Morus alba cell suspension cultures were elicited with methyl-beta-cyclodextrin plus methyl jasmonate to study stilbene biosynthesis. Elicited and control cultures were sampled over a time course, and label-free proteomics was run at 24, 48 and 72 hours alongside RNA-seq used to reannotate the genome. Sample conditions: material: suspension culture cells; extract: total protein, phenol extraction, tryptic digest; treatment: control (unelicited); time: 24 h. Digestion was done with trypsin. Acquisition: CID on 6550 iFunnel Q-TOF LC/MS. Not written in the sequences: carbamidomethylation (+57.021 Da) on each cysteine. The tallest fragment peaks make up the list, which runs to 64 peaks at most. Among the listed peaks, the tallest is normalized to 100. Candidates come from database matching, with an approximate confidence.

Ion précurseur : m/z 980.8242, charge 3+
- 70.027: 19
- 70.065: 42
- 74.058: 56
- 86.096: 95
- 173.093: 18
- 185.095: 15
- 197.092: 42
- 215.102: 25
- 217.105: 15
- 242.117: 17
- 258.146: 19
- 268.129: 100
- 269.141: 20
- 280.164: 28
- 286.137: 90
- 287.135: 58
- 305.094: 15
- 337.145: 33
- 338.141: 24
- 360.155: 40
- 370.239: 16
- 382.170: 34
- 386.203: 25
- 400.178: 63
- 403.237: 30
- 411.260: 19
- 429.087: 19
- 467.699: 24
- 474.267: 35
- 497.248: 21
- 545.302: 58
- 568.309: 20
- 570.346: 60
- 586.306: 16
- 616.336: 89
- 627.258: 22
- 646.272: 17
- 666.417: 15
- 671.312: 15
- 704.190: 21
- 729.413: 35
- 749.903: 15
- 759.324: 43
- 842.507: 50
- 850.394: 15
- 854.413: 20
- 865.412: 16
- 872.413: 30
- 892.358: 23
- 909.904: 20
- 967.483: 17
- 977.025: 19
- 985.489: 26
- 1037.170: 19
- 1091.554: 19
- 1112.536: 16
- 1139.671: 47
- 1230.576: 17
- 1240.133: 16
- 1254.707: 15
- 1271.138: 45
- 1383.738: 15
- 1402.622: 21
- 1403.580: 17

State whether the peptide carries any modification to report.
Yes, this peptide carries acetylation on the N-terminus.

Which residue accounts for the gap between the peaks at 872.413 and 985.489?
The step is 113.076; leucine or isoleucine (L/I) has residue mass 113.084 and matches it.

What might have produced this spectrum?
[Acetyl]-ATANPFDLLLDDDNEDPSLLIAAAQQK
P(correct): 99%
Runners-up: none found

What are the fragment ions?
70.065 = imm. P, 74.058 = y1++, 86.096 = imm. L/I, 173.093 = internal TA, 197.092 = b2-H2O, 215.102 = b2, 258.146 = a3, 268.129 = b3-H2O, 286.137 = b3, 287.135 = internal TAN, 360.155 = internal PFD, 382.170 = b4-H2O, 386.203 = y3-NH3, 400.178 = b4, 403.237 = y3, 411.260 = internal PSLL, 474.267 = y4, 545.302 = y5, 570.346 = y11++, 616.336 = y6, 729.413 = y7, 759.324 = b7, 842.507 = y8, 854.413 = b8-H2O, 872.413 = b8, 967.483 = b9-H2O, 985.489 = b9, 1091.554 = y20++, 1139.671 = y11, 1254.707 = y12, 1271.138 = y23++, 1383.738 = y13